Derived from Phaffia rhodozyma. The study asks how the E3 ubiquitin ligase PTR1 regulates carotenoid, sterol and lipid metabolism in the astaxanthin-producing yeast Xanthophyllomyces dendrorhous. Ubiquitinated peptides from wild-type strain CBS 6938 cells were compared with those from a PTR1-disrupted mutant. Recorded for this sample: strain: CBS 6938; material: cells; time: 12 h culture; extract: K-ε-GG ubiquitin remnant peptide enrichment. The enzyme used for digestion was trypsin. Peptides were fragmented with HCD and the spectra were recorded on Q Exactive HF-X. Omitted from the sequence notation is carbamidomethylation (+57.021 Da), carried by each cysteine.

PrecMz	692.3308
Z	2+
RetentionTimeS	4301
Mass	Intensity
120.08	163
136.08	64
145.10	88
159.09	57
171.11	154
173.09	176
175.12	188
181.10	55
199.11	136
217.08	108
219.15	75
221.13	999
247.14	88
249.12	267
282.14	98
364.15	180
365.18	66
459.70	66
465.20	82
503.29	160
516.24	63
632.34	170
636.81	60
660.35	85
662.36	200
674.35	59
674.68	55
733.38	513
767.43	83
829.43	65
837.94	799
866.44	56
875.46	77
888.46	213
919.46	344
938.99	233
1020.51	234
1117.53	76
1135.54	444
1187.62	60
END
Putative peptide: TFDTWTESQLR
Probability correct: 99%
PTMs: none
Elemental formula: C61H90N16O21
Theoretical neutral mass: 1382.6466 Da
Bonds covered: 7 of 10
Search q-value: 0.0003
Protein: Stress-responsive protein Ish1 (A0A0F7SJV2)
Protein positions: 92-102
Measured neutral mass: 1382.647 Da
Residues the ladder does not order: T1-F2, S8-L10
Ions assigned: {"F immonium": 120.08, "W immonium": 159.09, "y1": 175.12, "int. DT": 217.08, "a2": 221.13, "b2": 249.12, "b3": 364.15, "b4": 465.20, "y4": 503.29, "y5": 632.34, "y6": 733.38, "y7": 919.46, "y8": 1020.51, "y9-H2O": 1117.53, "y9": 1135.54}